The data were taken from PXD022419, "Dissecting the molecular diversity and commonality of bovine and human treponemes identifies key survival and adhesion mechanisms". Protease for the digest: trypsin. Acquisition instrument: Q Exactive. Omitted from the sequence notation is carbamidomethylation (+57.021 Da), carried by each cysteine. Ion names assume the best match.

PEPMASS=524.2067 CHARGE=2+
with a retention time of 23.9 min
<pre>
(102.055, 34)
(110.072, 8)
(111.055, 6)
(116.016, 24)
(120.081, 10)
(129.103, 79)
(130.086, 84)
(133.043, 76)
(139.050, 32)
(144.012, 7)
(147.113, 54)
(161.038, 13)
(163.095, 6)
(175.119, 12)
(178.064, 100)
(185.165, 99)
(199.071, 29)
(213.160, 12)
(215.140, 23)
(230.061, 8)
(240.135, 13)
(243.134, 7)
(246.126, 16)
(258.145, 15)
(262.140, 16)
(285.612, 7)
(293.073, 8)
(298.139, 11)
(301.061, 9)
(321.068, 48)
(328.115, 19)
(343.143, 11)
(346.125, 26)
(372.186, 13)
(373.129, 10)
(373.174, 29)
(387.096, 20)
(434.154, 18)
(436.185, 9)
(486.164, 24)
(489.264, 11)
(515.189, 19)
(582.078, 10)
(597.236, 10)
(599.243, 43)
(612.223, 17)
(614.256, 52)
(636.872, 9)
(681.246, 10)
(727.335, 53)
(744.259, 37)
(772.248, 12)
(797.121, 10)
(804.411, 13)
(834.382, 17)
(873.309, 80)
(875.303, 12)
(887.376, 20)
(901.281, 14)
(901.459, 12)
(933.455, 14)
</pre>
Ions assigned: nothing assigned
Interpretation: unknown
Precursor neutral mass: 1046.399 Da